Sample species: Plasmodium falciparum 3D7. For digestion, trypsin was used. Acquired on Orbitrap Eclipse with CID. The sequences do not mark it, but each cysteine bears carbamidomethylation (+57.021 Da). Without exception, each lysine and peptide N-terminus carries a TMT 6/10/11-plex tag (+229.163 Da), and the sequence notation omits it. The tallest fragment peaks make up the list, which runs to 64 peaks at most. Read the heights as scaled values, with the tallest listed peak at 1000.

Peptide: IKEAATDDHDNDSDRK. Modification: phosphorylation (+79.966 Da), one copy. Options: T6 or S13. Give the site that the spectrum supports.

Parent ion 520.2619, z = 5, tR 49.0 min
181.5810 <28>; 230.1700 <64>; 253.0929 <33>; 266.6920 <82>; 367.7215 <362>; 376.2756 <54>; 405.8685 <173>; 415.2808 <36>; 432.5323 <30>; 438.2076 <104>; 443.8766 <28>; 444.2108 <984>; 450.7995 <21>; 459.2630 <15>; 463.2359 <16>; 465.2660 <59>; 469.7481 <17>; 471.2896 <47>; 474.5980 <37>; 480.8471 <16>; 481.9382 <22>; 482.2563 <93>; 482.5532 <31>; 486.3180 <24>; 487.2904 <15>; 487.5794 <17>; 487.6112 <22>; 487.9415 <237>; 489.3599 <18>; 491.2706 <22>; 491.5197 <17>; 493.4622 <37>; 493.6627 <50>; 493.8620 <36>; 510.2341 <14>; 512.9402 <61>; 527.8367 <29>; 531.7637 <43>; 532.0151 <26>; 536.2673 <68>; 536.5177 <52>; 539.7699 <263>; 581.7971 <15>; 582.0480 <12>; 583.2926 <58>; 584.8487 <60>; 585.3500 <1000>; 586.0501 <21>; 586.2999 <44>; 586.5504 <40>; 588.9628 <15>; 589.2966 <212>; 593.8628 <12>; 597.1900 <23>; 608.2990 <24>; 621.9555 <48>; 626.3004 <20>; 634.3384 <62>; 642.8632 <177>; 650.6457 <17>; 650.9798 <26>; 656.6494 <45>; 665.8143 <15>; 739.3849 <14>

The ion evidence from y4 2+ at 367.7215, y9 3+ at 444.2108 and y7 2+ at 539.7699 matches a modified T6 and not a modification on S13. Position of the modification: T6. Written out: IKEAAT(ph)DDHDNDSDRK.

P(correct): 99%
Peak identities: 230.1700 = tag ion; 253.0929 = internal-DH; 266.6920 = y2 2+; 367.7215 = y4 2+; 376.2756 = y1; 405.8685 = y8 3+; 415.2808 = b3 2+; 444.2108 = y9 3+; 450.7995 = b4 2+; 482.2563 = y6 2+; 482.5532 = y10 3+; 486.3180 = b5 2+; 527.8367 = b6-H3PO4 2+; 539.7699 = y7 2+; 585.3500 = b7-H3PO4 2+; 608.2990 = y8 2+; 621.9555 = b12 3+; 634.3384 = b7 2+; 642.8632 = b8-H3PO4 2+; 665.8143 = y9 2+